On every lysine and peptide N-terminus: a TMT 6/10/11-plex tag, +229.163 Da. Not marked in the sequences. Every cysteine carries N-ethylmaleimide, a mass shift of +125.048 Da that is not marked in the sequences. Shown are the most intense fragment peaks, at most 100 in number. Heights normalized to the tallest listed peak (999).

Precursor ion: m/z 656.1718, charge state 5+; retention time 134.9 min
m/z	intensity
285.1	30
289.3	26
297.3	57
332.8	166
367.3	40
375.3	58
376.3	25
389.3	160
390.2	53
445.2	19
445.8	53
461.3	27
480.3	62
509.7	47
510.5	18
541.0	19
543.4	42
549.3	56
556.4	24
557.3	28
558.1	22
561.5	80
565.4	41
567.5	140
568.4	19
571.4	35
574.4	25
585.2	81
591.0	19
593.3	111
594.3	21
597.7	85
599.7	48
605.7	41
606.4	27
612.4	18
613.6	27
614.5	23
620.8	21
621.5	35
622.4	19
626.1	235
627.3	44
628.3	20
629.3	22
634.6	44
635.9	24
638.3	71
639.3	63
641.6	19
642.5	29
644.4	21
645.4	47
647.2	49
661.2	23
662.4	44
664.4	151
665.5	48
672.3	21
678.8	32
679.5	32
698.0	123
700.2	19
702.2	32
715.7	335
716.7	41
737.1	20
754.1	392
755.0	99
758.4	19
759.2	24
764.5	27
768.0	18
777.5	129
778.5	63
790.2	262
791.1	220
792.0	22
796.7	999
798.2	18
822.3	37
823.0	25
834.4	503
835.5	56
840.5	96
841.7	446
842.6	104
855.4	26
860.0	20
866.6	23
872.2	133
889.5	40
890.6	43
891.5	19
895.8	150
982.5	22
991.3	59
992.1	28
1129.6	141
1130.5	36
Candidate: HILAILQDYPSLRPPIDHLCELLPR, very strong, 99%
Calculated mass: 3275.8056 Da
Matched intensity: 46%
Backbone bonds with an ion: 7 of 24
Protein's organism: Mus musculus
Measured neutral mass: 3275.823 Da
Order taken from the database: H1-L3, Y9-L19, C20-R25
Marked peaks:
332.8,b4²⁺
389.3,b5²⁺
565.4,a3
567.5,b8²⁺
593.3,b3
594.3,b3 iso1
664.4,b4
665.5,b4 iso1
715.7,y17³⁺
754.1,y18³⁺
777.5,b5
778.5,b5 iso1
796.7,y19³⁺
834.4,y20³⁺
855.4,y6
872.2,y21³⁺
890.6,b6
891.5,b6 iso1
895.8,y22³⁺

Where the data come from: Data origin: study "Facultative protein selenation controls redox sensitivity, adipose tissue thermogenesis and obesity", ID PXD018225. This sample is of Mus musculus origin. Enzyme: trypsin. Which instrument and fragmentation? LTQ Orbitrap Velos and CID. Fragment masses are of low resolution, good to about 0.5 m/z.